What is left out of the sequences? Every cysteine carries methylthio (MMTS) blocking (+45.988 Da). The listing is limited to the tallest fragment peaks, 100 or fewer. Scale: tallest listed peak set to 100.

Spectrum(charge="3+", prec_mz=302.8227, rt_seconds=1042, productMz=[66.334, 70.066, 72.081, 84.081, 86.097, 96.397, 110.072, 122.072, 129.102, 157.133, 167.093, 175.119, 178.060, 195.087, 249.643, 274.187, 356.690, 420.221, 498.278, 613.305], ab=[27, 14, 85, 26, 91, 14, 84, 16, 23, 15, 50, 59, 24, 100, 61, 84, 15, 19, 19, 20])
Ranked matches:
1. GHVDSHVR, 99%
Mods: none
Mass error: -0.5 ppm
Share of listed intensity explained: 68%
Observed mass: 905.446 Da
Order taken from the database: G1-H2, S5-H6
Explained peaks: y1+ +R (175.119); y2+ +V (274.187); y4+ +SH (498.278); y4++ (249.643); y5+ +D (613.305); y6++ +V (356.690); b2+ +GH (195.087); a2+ (167.093); immonium V (72.081); immonium H (110.072)

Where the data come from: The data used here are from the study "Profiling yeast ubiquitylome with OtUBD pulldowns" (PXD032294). This one is from Saccharomyces cerevisiae. Sample details: material: whole cell lysate, affinity pulldown eluate; medium: YPD; time: mid-exponential phase. Digest: trypsin. The data come from Q Exactive.